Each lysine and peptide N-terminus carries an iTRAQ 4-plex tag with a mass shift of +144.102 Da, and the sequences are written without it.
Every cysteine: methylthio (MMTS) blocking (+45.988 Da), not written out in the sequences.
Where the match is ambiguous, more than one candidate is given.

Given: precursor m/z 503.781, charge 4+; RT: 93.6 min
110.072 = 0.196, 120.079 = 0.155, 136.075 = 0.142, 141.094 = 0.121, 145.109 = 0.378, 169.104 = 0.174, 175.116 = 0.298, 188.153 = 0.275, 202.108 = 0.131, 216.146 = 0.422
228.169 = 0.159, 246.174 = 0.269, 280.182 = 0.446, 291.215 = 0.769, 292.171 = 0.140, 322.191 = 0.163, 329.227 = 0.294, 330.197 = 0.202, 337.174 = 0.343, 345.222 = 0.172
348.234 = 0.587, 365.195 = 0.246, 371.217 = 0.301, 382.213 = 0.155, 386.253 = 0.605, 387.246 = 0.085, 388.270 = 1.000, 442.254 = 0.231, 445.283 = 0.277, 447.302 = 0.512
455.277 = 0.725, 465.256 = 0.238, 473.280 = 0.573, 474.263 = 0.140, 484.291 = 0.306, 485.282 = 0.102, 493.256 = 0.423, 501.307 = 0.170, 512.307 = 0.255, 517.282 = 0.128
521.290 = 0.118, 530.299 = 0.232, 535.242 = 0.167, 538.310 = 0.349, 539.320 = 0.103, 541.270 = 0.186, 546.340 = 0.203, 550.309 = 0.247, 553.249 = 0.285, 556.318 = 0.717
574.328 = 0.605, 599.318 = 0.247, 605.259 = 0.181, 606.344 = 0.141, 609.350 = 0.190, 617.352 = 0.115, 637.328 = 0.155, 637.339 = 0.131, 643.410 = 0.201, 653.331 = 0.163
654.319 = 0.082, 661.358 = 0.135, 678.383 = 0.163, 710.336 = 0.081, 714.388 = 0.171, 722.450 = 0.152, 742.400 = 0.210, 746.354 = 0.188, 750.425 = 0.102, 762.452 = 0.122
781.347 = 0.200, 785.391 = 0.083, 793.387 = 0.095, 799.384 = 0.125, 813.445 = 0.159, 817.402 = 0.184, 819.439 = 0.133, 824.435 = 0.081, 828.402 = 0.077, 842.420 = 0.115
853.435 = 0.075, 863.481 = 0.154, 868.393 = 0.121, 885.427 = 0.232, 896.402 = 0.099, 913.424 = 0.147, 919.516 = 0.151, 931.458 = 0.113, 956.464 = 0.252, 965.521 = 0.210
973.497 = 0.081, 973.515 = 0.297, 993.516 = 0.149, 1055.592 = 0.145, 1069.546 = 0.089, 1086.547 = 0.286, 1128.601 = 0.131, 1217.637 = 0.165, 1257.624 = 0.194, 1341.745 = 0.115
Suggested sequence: AIGSTPAALIAGNDDLGRR
Certainty: 0.99
Modified residues: only the fixed ones
Molecular formula: C82[13C]3H146N27[15N]O28
Monoisotopic mass: 2011.0932 Da
Protein match: Outer-membrane lipoprotein carrier protein (lolA, B7J4C6)
Residues: 128-146
Precursor neutral mass: 2011.095 Da
Residues whose order the peaks leave open: A11-R18
Annotation:
- 145.11: whole tag
- 175.12: y_1
- 188.15: a_1
- 216.15: b_1
- 329.23: b_2
- 371.22: y_3-NH3
- 386.25: b_3
- 445.28: a_4
- 455.28: b_4-H2O
- 473.28: b_4
- 484.29: y_4-NH3
- 556.32: b_5-H2O
- 574.33: b_5
- 599.32: y_5-NH3
- 813.45: b_8
- 828.40: y_7-NH3
- 885.43: y_8-NH3
- 919.52: b_18(2+)
- 956.46: y_9-NH3
- 973.50: y_9
- 1069.55: y_10-NH3
- 1086.55: y_10
- 1341.75: y_13

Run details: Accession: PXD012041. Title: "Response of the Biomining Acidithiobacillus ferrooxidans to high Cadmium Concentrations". Organism of origin: Acidithiobacillus ferrooxidans ATCC 53993. Peptides were produced with trypsin as the protease. These spectra were measured on TripleTOF 5600.